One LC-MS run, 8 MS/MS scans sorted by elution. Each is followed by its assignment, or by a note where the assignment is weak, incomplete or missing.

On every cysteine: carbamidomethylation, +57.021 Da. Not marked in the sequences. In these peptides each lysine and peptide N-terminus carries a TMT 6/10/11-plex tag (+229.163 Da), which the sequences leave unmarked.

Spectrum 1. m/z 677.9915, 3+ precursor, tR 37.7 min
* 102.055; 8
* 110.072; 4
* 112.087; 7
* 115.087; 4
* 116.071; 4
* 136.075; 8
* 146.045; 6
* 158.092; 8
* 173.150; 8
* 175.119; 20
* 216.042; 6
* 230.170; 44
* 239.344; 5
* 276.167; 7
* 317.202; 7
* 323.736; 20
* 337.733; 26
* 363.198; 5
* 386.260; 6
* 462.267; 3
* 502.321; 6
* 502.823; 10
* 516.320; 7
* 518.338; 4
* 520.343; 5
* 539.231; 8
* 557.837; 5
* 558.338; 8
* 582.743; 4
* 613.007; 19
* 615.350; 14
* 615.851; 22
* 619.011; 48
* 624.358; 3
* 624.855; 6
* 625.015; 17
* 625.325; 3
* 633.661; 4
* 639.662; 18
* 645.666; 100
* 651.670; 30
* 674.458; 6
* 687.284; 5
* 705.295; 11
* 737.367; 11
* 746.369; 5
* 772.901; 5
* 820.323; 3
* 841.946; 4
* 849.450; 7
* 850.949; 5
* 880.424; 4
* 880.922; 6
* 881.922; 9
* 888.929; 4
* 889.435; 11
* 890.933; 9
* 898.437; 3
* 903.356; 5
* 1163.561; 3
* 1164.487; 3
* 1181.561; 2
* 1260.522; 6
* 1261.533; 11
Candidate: SKPPYT[+79.9663]DY[+79.9663]VSTR (0.99)
Calculated mass: 2030.9521 Da; Precursor error: +0.3 ppm
What each peak is:
immonium R-NH3: 112.087
immonium Y: 136.075
y1-NH3+: 158.092
y1+: 175.119
immonium Y(ph): 216.042
cleaved tag: 230.170
y2+: 276.167
b1+: 317.202
b2++: 337.733
y3+: 363.198
b3++: 386.260
y4+: 462.267
b5++: 516.320
b6-H3PO4++: 557.837
b7-H3PO4++: 615.350
b2+: 674.458
y5-H2O+: 687.284
y5+: 705.295
y6+: 820.323
y7-H3PO4+: 903.356
y10-H3PO4+: 1260.522

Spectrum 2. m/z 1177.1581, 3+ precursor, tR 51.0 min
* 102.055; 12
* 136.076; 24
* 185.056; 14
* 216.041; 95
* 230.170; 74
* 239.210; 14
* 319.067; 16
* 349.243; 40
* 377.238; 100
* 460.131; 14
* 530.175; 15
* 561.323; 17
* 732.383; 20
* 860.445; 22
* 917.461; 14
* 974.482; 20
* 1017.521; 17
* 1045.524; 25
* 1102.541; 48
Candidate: FPSGNQGGAGPSQGSGGGTGGSVYTEDNDDDLY[+79.9663]G (0.70) or FPSGNQGGAGPSQGSGGGTGGSVY[+79.9663]TEDNDDDLYG (0.05)
What each peak is, assuming the first:
immonium E: 102.055
immonium Y: 136.076
immonium Y(ph): 216.041
cleaved tag: 230.170
y2+: 319.067
a1+: 349.243
b1+: 377.238
int DNDD: 460.131
b3+: 561.323
b5+: 732.383
b6+: 860.445
b7+: 917.461
b8+: 974.482
a9+: 1017.521
b9+: 1045.524
b10+: 1102.541

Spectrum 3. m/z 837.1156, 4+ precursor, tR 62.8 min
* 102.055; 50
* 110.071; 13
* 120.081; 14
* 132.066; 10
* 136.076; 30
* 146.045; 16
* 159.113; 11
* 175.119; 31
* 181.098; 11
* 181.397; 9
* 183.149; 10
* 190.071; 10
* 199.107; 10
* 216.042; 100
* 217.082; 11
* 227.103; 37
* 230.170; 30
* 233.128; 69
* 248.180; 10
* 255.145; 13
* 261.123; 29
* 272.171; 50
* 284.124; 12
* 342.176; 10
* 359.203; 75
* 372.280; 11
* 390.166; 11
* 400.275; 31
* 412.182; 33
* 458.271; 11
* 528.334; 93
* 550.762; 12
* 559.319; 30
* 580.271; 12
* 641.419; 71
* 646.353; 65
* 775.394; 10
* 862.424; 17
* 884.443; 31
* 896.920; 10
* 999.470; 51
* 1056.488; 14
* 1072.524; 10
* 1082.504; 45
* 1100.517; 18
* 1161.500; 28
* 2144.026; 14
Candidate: GIQLY[+79.9663]DTPYEPEGQSVDS[+79.9663]DSESTVSPR (0.85) or GIQLY[+79.9663]DTPYEPEGQS[+79.9663]VDSDSESTVSPR (0.05) or GIQLY[+79.9663]DTPY[+79.9663]EPEGQSVDSDSESTVSPR (0.05)
Calculated mass: 3344.4214 Da; Precursor error: +3.6 ppm
What each peak is, assuming the first:
immonium E: 102.055
immonium Y: 136.076
y1+: 175.119
int TP-H2O: 181.098
int TP: 199.107
immonium Y(ph): 216.042
int DT: 217.082
int EP: 227.103
cleaved tag: 230.170
int PY-CO: 233.128
y2-NH3+: 255.145
int PY: 261.123
y2+: 272.171
int PEG: 284.124
y3-NH3+: 342.176
y3+: 359.203
a2+: 372.280
int PYE: 390.166
b2+: 400.275
int PEGQ: 412.182
y4+: 458.271
b3+: 528.334
y5+: 559.319
b4+: 641.419
y6+: 646.353
y7+: 775.394
y8+: 862.424
b5+: 884.443
b6+: 999.470
a7+: 1072.524
b7-H2O+: 1082.504
b7+: 1100.517
y11-H3PO4+: 1161.500

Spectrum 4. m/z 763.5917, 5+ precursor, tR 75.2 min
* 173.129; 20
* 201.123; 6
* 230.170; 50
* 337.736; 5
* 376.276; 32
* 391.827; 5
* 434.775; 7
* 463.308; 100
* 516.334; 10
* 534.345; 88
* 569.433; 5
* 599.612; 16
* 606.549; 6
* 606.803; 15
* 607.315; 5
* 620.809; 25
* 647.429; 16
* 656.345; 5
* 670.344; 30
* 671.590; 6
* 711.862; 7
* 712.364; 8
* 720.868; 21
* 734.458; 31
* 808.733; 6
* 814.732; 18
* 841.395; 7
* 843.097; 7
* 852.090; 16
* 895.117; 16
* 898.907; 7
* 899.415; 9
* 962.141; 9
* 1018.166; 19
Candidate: SKGHY[+79.9663]EVTGS[+79.9663]DDETGKLQGSGVSLASK (0.50) or SKGHY[+79.9663]EVT[+79.9663]GSDDETGKLQGSGVSLASK (0.25) or SKGHY[+79.9663]EVTGSDDETGKLQGS[+79.9663]GVSLASK (0.10) or SKGHY[+79.9663]EVTGSDDET[+79.9663]GKLQGSGVSLASK (0.05)
What each peak is, assuming the first:
int VT-CO: 173.129
int VT: 201.123
cleaved tag: 230.170
b2++: 337.736
y1+: 376.276
b4++: 434.775
y2+: 463.308
y3-H2O+: 516.334
y3+: 534.345
b6++: 620.809
y4+: 647.429
b7++: 670.344
b8-H2O++: 711.862
b8-H2O++ isotope: 712.364
b8++: 720.868
y5+: 734.458
b11-H3PO4++: 841.395

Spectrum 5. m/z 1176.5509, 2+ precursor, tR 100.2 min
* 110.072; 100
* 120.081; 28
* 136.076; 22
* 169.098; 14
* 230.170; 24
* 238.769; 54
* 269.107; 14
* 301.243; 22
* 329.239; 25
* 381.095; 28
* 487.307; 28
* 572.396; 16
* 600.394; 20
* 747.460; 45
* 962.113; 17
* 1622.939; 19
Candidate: VTGLFPGNY[+79.9663]VESIMHYTD (0.30) or VTGLFPGNYVESIMHY[+79.9663]TD (0.20) or VTGLFPGNYVES[+79.9663]IMHYTD (0.05) or VTGLFPGNYVESIMHYT[+79.9663]D (0.05)
What each peak is, assuming the first:
immonium H: 110.072
immonium F: 120.081
immonium Y: 136.076
cleaved tag: 230.170
int MH: 269.107
a1+: 301.243
b1+: 329.239
b3+: 487.307
a4+: 572.396
b4+: 600.394
b5+: 747.460

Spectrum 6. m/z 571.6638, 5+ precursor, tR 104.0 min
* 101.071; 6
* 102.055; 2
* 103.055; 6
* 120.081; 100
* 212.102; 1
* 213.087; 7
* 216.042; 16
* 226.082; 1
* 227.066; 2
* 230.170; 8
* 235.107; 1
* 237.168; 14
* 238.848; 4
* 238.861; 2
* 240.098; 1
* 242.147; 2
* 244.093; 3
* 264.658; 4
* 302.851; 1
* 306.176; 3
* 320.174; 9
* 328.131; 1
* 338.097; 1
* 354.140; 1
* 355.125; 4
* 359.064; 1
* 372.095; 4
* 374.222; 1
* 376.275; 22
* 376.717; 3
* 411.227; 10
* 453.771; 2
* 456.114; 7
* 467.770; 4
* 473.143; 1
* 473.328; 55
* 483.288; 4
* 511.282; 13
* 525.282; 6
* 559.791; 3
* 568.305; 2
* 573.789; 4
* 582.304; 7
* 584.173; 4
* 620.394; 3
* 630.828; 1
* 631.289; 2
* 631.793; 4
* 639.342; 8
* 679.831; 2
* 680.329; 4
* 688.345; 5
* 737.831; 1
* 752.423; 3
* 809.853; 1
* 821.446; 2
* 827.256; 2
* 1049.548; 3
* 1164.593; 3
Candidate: GSHQIS[+79.9663]LDNPDY[+79.9663]QQDFFPK (0.99)
Calculated mass: 2853.2818 Da; Precursor error: +0.3 ppm
What each peak is:
immonium Q: 101.071
immonium F: 120.081
int NP: 212.102
int PD: 213.087
immonium Y(ph): 216.042
cleaved tag: 230.170
y2++: 237.168
int QD: 244.093
b4++: 320.174
int DY[+79.9663]: 359.064
int Y[+79.9663]Q: 372.095
b2+: 374.222
y1+: 376.275
b5++: 376.717
b6-H3PO4++: 411.227
int PDY[+79.9663]: 456.114
b7-H3PO4++: 467.770
y2+: 473.328
a3+: 483.288
b3+: 511.282
b8-H3PO4++: 525.282
b9-H3PO4++: 582.304
int PDY[+79.9663]Q: 584.173
y3+: 620.394
b10-H3PO4++: 630.828
b9++: 631.289
b4+: 639.342
b11-H3PO4++: 688.345
b5+: 752.423
b12-H3PO4++: 809.853
b6-H3PO4+: 821.446
int PDY[+79.9663]QQD: 827.256
b8-H3PO4+: 1049.548

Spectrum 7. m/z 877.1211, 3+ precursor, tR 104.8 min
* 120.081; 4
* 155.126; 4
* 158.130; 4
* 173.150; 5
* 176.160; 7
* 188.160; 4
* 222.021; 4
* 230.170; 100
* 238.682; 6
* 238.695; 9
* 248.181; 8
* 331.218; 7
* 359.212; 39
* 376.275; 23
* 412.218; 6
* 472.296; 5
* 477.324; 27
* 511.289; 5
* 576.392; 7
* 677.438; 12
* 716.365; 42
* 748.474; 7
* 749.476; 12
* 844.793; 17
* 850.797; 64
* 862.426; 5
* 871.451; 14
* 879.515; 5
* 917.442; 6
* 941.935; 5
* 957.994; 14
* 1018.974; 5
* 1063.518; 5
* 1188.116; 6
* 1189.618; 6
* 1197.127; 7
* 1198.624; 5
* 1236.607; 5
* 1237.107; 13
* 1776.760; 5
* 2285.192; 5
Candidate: EIEDAEKY[+79.9663]SFMATVTK (0.80) or EIEDAEKYS[+79.9663]FMATVTK (0.15)
What each peak is, assuming the first:
immonium F: 120.081
cleaved tag: 230.170
a1+: 331.218
b1+: 359.212
y1+: 376.275
b2+: 472.296
y2+: 477.324
y3+: 576.392
y4+: 677.438
b4+: 716.365
y5+: 748.474
p-NH3+++: 871.451
y6+: 879.515
b13-NH3++: 1018.974

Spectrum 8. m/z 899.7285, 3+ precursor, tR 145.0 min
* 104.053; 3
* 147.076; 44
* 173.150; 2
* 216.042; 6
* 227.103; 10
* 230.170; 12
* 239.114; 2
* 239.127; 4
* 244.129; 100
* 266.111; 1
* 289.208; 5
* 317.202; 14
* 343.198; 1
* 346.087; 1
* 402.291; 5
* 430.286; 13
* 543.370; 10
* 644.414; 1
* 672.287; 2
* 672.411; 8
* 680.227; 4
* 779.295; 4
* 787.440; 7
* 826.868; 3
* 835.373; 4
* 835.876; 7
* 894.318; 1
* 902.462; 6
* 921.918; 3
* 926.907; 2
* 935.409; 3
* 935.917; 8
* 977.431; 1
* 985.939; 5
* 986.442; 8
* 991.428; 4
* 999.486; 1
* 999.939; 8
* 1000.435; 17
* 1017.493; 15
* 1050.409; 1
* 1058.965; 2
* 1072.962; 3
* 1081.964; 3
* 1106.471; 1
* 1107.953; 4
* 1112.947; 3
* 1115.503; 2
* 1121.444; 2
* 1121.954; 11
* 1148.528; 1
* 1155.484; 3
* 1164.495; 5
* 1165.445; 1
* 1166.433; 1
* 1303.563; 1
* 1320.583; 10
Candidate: SILEDPPSISEGCGGRVT[+79.9663]DY[+79.9663]R (0.45) or SILEDPPS[+79.9663]ISEGCGGRVTDY[+79.9663]R (0.25) or SILEDPPSIS[+79.9663]EGCGGRVTDY[+79.9663]R (0.15)
What each peak is, assuming the first:
immonium Y(ph): 216.042
cleaved tag: 230.170
a1+: 289.208
b1+: 317.202
a2+: 402.291
b2+: 430.286
b3+: 543.370
a4+: 644.414
b4+: 672.411
b5+: 787.440

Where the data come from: The origin of the sample is Homo sapiens. The study examines tyrosine kinase signaling networks downstream of HER2 inhibition in HER2-positive breast cancer cells, using a HER2-targeting DARPin, to look for a common adaptive response program. Phosphotyrosine peptides were enriched and quantified label-free by LC-MS. Tryptic digestion, phosphotyrosine immunoprecipitation followed by IMAC enrichment; label-free LC-MS/MS on a Q Exactive. Recorded for this sample: material: epithelial cells; health: HER2-positive breast cancer; extract: phosphotyrosine immunoprecipitation and IMAC phosphopeptide enrichment. Proteins were digested with trypsin. Peptides were fragmented with HCD and the spectra were recorded on Q Exactive.